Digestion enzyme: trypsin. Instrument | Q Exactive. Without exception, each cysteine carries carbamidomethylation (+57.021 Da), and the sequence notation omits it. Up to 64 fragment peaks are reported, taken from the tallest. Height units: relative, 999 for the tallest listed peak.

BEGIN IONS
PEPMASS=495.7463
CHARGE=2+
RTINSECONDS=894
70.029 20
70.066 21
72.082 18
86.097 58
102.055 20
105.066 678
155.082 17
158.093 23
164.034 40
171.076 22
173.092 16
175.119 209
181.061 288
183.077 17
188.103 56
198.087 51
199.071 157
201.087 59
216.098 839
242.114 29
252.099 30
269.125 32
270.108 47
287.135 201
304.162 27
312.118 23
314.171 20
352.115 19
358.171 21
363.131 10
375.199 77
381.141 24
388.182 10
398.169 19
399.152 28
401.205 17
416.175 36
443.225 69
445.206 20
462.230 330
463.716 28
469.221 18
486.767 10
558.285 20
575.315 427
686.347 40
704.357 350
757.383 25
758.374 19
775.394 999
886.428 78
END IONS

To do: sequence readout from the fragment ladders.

Precursor record: m/z 495.7463 | charge 2+ | neutral mass 989.478 Da.

The y ladder begins at 19.018 (water plus a proton) and is read from the C-terminus:
y1 175.119: +156.101 = R
y2 304.162: +129.043 = E
y3 375.199: +71.037 = A
y4 462.230: +87.031 = S
y5 575.315: +113.085 = L/I
y6 704.357: +129.042 = E
y7 775.394: +71.037 = A
The last y ion falls 215.09 short of MH+, which corresponds to a gap consistent with N + T, or Q + S

b ions in order from the N-terminus, measured from a proton (1.007):
b2 216.098: +215.091 = a gap consistent with N + T, or Q + S
b3 287.135: +71.037 = A
b4 416.175: +129.040 = E

So far the sequence reads [gap 215.091]AELSAER, with masses in place of the unread parts. L is written for L/I.

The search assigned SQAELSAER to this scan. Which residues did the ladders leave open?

215.091 = SQ (calculated 215.091)
Peptide mass: 989.478 Da (calculated).

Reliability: 99%
Fragment matches: y7 at 775.39; b2 at 216.10; y5 at 575.32; y6 at 704.36; y4 at 462.23; y1 at 175.12; b3 at 287.14; b2-NH3 at 199.07; y8-NH3 at 886.43; y3 at 375.20; y8-H2O^2 at 443.23; internal AE at 201.09; L/I immonium at 86.10; a2 at 188.10; b2-H2O at 198.09; b3-NH3 at 270.11; y6-H2O at 686.35; b4 at 416.18; b3-H2O at 269.13; b4-NH3 at 399.15; y2 at 304.16; y7-H2O at 757.38; y1-NH3 at 158.09; y3-NH3 at 358.17; y5-NH3 at 558.29; internal AEL at 314.17; y4-NH3 at 445.21; E immonium at 102.06; y7-NH3 at 758.37; b4-H2O at 398.17; internal AE-H2O at 183.08; internal AELS at 401.21; internal AE-CO at 173.09; a4 at 388.18